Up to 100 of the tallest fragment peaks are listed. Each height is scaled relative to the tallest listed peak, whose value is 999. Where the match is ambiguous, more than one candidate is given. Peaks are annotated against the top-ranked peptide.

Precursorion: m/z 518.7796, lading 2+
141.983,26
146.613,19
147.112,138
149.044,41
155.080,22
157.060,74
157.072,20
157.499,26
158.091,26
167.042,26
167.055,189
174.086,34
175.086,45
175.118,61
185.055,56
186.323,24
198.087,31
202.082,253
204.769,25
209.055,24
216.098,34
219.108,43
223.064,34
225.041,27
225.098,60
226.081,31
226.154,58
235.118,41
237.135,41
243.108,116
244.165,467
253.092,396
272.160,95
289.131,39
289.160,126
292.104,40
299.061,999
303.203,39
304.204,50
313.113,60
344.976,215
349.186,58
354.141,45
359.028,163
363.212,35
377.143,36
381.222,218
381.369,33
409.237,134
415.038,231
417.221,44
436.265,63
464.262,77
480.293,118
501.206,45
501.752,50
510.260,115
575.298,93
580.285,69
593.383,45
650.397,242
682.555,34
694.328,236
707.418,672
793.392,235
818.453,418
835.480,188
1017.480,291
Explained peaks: {"y1": 147.11, "a2": 174.09, "b2-NH3": 185.06, "b2": 202.08, "y2-H2O": 226.15, "int QGG": 243.11, "y2": 244.17, "b3-NH3": 313.11, "y3-H2O": 363.21, "y3": 381.22, "y4": 480.29, "p-NH3 2+": 510.26, "y5": 593.38, "y6": 650.40, "y7": 707.42, "b8": 793.39, "y8-NH3": 818.45, "y8": 835.48}
Candidate: SNQGGLVHPK
Posterior probability: 99%
Next best: none close
Monoisotopic mass: 1035.5461 Da; Bond coverage: 8 of 9; From protein: Eukaryotic translation initiation factor 6 (EIF6, P56537); Protein positions: 155-164; Taxon: Homo sapiens; Specificity: one end was not made by the enzyme

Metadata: Taxon: Homo sapiens. Recorded for this sample: strain: HCT116; material: cells; treatment: doxorubicin and biotin; dose: doxorubicin 1 µM; biotin 50 µM; time: 24 h; medium: McCoy's 5A with dialyzed FBS; extract: streptavidin enrichment of biotinylated proteins. Digested with trypsin. Run on Q Exactive. Where isotope peaks gave a fragment's charge, it was converted to its singly charged m/z.